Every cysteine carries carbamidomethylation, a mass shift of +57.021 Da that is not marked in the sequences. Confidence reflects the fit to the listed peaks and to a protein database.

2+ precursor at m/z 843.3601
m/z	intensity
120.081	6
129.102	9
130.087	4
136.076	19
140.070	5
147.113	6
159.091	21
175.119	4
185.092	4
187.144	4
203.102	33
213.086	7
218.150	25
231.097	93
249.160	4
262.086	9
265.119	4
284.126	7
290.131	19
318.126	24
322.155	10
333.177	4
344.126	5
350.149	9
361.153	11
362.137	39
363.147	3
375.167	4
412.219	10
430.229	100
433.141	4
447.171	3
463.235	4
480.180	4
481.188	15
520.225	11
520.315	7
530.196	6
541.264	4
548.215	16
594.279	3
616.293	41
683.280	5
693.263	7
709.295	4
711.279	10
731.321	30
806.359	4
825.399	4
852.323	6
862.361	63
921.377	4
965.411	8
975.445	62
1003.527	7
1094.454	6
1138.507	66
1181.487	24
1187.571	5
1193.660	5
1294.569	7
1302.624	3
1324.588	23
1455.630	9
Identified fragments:
* 147.11 = y1
* 218.15 = y2
* 333.18 = y3
* 430.23 = y4
* 616.29 = y6
* 731.32 = y7
* 862.36 = y8
* 975.45 = y9
* 1138.51 = y10
* 1324.59 = y11
* 1455.63 = y12
* 231.10 = b2
* 362.14 = b3
* 548.22 = b4
* 711.28 = b5
* 129.10 = y1-H2O
* 130.09 = y1-NH3
* 412.22 = y4-H2O
* 541.26 = y5-H2O
* 213.09 = b2-H2O
* 344.13 = b3-H2O
* 693.26 = b5-H2O
* 806.36 = b6-H2O
* 203.10 = a2
* 520.23 = a4
* 683.28 = a5
* 284.13 = int. GEP
* 290.13 = int. MW-CO
* 318.13 = int. MW
* 322.16 = int. WY-CO
* 350.15 = int. WY
* 433.14 = int. MDGE
* 447.17 = int. EMW
* 463.24 = int. WYI
* 481.19 = int. MWY
* 136.08 = imm. Y
* 159.09 = imm. W
Hits:
  TEMWYIMDGEPDAK	almost certain
Modified residues: none
Molecular formula: C74H108N16O25S2
Calculated monoisotopic mass: 1684.7113 Da
Precursor error: -3.3 ppm
Explained intensity: 84%
Cleavages seen: 11 of 13
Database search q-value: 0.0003
Protein: Phosphohexomutase (PBR_1766, D8DYE5)
Protein positions: 117-130
Measured neutral mass: 1684.706 Da
Residues whose order the peaks leave open: T1-E2, G9-E10
Probably co-isolated: AGYTLSELCDEWSR (2+, m/z 843.87): y1 175.12, y7 965.41, y8 1094.45, y9 1181.49, y10 1294.57

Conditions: The sample is from Segatella baroniae B14. Experimental condition: strain: B14; material: cells; medium: M2-B. The protein sample was treated with trypsin for digestion. Measured on Q Exactive HF (HCD).